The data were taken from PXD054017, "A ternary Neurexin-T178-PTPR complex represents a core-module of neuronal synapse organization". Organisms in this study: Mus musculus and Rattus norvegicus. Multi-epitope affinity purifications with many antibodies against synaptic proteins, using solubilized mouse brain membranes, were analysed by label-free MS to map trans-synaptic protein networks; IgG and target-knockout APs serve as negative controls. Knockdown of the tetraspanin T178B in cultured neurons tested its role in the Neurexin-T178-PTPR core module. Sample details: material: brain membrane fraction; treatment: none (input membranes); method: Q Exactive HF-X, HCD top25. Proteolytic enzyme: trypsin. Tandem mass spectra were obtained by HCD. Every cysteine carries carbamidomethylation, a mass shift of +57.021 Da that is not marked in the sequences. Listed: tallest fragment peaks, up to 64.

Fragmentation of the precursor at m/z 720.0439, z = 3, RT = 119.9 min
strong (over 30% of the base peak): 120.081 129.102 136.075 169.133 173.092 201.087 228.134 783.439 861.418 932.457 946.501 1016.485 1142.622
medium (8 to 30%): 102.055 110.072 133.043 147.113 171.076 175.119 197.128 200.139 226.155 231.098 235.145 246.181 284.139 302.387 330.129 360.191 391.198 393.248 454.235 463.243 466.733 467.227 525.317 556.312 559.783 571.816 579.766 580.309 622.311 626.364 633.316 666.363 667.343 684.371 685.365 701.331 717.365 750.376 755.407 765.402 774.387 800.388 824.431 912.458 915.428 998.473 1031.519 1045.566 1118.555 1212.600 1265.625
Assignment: KPWLTECTPVYVQYFVK
Conf.: very likely
Close rivals: none found
Chemical formula: C104H152N22O26S; Calculated mass: 2157.0969 Da; Matched intensity: 56%; Observed mass: 2157.110 Da; Residues the ladder does not order: K1-P2, W3-L4, C7-T8
Fragment matches: y7+ 946.501, y9+ 1142.622, b8+ 1016.485, imm(Y) 136.075, y6+ 783.439, y1-H2O+ 129.102, internal-VQ 228.134, imm(F) 120.081, y3++ 197.128, y5+ 684.371, b6+ 755.407, y9++ 571.816, y4+ 556.312, internal-VQ-CO 200.139, y8+ 1045.566, y1+ 147.113, imm(C(cam)) 133.043, y5-NH3+ 667.343, internal-YVQ 391.198, b8-H2O+ 998.473, internal-PVYVQY 750.376, y3+ 393.248, b4+ 525.317, internal-PVY 360.191, imm(E) 102.055, y2+ 246.181, b2+ 226.155, y5+ isotope 685.365, b5+ 626.364, internal-TE 231.098, b10+ 1212.600, internal-PW 284.139